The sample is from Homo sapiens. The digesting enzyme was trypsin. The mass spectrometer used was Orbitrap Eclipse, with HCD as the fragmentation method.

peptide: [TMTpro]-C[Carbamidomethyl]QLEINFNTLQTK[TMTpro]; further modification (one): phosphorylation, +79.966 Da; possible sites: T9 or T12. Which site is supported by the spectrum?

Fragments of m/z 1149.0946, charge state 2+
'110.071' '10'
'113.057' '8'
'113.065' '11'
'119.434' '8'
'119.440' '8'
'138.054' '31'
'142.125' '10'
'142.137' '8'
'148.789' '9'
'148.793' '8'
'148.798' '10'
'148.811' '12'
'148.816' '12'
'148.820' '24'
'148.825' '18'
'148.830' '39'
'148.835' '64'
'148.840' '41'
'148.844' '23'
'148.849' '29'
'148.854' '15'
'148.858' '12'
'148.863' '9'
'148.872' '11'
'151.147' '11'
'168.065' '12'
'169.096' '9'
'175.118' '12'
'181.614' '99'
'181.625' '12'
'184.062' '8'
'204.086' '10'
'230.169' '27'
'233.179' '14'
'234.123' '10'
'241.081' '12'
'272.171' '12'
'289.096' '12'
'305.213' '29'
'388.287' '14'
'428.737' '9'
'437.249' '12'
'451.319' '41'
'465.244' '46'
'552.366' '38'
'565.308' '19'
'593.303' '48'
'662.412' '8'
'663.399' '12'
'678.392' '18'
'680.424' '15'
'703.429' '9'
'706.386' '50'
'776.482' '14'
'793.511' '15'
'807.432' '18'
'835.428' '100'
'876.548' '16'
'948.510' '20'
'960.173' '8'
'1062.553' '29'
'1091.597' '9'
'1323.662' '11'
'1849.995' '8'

The site is T9: [TMTpro]-C[Carbamidomethyl]QLEINFNT[Phospho]LQTK[TMTpro]. A fit to y2 at 552.366, y3 at 680.424 and y4 at 793.511 is obtained with T9 and not with T12.

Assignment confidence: confident
Annotated peaks: 451.32 is y1; 552.37 is y2; 680.42 is y3; 793.51 is y4; 465.24 is b1; 593.30 is b2; 706.39 is b3; 835.43 is b4; 948.51 is b5; 1062.55 is b6; 1323.66 is b8; 662.41 is y3-H2O; 663.40 is y3-NH3; 776.48 is y4-NH3; 876.55 is y5-H3PO4; 437.25 is a1; 565.31 is a2; 678.39 is a3; 807.43 is a4; 305.21 is intact tag